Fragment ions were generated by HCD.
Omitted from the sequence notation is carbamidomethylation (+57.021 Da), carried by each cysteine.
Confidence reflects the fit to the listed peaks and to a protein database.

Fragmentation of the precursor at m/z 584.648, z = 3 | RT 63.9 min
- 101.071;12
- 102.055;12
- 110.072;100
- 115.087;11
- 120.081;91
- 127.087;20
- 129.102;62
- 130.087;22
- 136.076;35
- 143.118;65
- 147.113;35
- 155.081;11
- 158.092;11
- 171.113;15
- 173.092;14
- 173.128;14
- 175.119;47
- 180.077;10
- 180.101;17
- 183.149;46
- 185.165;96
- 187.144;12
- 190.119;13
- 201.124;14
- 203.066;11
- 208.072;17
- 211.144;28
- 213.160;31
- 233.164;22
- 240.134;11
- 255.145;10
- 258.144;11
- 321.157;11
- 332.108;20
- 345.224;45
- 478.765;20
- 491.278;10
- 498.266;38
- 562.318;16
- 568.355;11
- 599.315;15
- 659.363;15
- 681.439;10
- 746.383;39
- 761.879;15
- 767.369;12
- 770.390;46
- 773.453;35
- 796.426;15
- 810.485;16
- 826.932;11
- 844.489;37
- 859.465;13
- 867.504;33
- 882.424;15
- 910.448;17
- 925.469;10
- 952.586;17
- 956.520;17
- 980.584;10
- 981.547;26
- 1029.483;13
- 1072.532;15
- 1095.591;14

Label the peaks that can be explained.
175.119 (y1); 345.224 (y3); 773.453 (y7); 844.489 (y8); 981.547 (y9); 491.278 (y9++); 1095.591 (y10); 770.390 (y14++); 826.932 (y15++); 213.160 (b2); 158.092 (y1-NH3); 761.879 (y14-NH3++); 185.165 (a2); 332.108 (int SDE); 102.055 (immonium E); 110.072 (immonium H)

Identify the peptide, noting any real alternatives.
VLSDELNHASIIDGIR (very strong, 99%)

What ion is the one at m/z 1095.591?
m/z 1095.591 = y10; the last 10 residues (NHASIIDGIR), charge 1+.

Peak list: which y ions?
y1, y3, y7, y8, y9, y10, y14 and y15.

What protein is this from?
2-amino-3-ketobutyrate coenzyme A ligase, mitochondrial (GCAT, O75600), residues 152 to 167.

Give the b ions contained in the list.
b2.